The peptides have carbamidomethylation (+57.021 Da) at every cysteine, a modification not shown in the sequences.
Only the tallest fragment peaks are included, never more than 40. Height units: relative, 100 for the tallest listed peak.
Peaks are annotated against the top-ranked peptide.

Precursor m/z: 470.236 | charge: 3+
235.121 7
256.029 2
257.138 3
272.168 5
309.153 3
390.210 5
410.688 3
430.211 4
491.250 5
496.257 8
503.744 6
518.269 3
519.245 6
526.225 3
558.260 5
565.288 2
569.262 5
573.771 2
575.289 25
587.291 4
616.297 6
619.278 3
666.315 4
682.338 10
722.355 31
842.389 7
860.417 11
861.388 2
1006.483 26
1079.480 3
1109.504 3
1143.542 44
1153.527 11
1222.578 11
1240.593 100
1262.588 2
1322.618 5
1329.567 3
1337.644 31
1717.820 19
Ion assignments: y3 390.210, y7^2 430.211, y8^2 503.744, y4 518.269, internal PHFH 519.245, y5-NH3 558.260, internal HFHF 569.262, y5 575.289, internal PPHFH 616.297, internal PHFHF 666.315, y6 722.355, y7-NH3 842.389, y8 1006.483, y9 1143.542, y10-H2O 1222.578, y10 1240.593, y11 1337.644
Ranked matches:
1. APPHFHFGQTNR	99%
Elemental formula: C64H89N21O16; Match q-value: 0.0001; Source protein: Elongation factor 1-gamma (Eef1g, Q9D8N0); Protein positions: 34-45; Organism: Mus musculus; Residues whose order the peaks leave open: T10-R12

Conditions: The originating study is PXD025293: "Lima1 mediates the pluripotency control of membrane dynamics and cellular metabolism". The sample analysed here came from Mus musculus. Proximity-biotinylated lysates (1 mg) digested with LysC/trypsin; biotinylated peptides enriched with anti-biotin antibody beads; C18 Stage tips; nanoElute C18 90 min gradient; timsTOF Pro positive mode PASEF. Conditions of this sample: treatment: proximity-dependent biotinylation of Lima1 interactors; extract: anti-biotin antibody enrichment of biotinylated peptides. The peptides come from proteins digested with trypsin. MS used: timsTOF Pro. Charge deconvolution was applied to those fragments whose charge was readable.